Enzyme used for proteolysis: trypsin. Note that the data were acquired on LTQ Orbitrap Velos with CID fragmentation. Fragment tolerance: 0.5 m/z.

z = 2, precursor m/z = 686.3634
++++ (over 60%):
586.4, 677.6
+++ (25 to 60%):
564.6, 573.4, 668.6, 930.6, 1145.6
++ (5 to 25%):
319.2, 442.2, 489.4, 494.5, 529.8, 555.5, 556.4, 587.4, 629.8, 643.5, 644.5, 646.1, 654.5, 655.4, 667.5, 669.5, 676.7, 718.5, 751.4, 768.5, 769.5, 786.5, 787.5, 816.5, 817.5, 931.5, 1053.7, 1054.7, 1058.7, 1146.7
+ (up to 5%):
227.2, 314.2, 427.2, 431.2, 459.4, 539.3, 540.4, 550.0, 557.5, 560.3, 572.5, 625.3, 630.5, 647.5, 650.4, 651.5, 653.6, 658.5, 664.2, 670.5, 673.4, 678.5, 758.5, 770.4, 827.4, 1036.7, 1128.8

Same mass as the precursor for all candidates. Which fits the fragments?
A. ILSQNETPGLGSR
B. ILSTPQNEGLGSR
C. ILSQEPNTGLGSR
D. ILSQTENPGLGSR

Candidate A. b and y ion matches: 16 for A, 11 for B, 13 for C and 14 for D.

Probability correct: 99%
Annotated peaks: 319.2 = y3, 489.4 = y5, 586.4 = y6, 816.5 = y8, 930.6 = y9, 1058.7 = y10, 1145.6 = y11, 573.4 = y11^2, 227.2 = b2, 314.2 = b3, 556.4 = b5, 786.5 = b7, 1053.7 = b10, 564.6 = y11-H2O^2, 539.3 = b5-NH3, 667.5 = b6-H2O, 768.5 = b7-H2O, 769.5 = b7-NH3, 1036.7 = b10-NH3, 758.5 = a7, 677.6 = precursor-H2O^2, 587.4 = y6 iso1, 770.4 = b7-NH3 iso1, 787.5 = b7 iso1, 817.5 = y8 iso1, 931.5 = y9 iso1, 1054.7 = b10 iso1, 1146.7 = y11 iso1